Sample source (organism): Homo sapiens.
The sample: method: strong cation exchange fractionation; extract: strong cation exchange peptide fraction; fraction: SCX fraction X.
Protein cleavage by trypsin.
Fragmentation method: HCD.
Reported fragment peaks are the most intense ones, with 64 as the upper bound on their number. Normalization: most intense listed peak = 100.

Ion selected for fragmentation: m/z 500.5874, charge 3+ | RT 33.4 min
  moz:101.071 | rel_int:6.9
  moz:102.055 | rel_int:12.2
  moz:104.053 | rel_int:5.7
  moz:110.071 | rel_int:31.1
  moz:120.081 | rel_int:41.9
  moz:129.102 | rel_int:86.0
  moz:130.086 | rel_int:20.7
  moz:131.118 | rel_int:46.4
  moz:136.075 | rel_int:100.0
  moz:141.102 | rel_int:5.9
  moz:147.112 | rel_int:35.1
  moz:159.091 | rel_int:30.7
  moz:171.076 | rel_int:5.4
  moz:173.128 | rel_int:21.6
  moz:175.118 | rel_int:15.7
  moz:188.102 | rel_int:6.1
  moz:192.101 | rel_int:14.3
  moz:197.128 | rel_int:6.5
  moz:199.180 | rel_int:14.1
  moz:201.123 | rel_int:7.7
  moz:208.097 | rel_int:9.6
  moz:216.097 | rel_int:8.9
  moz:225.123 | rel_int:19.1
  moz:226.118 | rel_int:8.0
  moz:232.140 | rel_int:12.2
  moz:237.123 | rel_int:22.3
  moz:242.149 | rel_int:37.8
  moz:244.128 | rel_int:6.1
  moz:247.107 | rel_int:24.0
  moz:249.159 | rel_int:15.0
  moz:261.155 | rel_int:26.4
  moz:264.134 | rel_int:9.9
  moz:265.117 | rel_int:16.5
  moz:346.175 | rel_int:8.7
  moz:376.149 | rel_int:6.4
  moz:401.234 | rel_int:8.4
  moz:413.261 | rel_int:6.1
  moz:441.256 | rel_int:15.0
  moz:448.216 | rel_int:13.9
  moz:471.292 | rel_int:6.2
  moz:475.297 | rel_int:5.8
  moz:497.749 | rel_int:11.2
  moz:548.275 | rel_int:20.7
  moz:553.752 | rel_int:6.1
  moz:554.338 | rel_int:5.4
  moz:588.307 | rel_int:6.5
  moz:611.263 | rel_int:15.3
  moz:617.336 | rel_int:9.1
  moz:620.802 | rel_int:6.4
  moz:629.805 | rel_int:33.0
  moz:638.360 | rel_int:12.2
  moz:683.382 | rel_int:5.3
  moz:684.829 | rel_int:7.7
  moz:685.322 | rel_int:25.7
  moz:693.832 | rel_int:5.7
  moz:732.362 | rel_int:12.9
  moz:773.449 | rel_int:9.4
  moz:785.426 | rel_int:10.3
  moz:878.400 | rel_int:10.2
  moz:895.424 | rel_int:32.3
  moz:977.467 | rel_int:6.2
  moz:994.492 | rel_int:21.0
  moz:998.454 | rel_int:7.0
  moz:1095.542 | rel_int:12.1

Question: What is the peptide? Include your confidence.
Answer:
1. IQYTVYDRAENK: 0.99

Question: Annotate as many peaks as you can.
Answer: 136.075 imm. Y, 129.102 y1-H2O, 242.149 b2, 147.112 y1, 629.805 y10++, 895.424 y7, 261.155 y2, 685.322 y11-NH3++, 247.107 internal-YT-H2O, 237.123 internal-YT-CO, 173.128 internal-TV-CO, 994.492 y8, 130.086 y1-NH3, 548.275 y9++, 225.123 b2-NH3, 265.117 internal-YT, 448.216 y7++, 732.362 y6, 102.055 imm. E, 1095.542 y9, 497.749 y8++, 878.400 y7-NH3, 617.336 y5, 201.123 internal-TV, 684.829 y11-H2O++, 101.071 imm. Q, 620.802 y10-H2O++, 977.467 y8-NH3, 244.128 y2-NH3, 693.832 y11++

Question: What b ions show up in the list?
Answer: b2.

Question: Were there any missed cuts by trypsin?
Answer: 1; cleavage was missed after R8.

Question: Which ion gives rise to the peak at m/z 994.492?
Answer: At m/z 994.492: y8, corresponding to the last 8 residues (VYDRAENK), charge 1+.

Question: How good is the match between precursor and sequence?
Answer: The theoretical m/z is 500.5878, which gives an error of -0.8 ppm.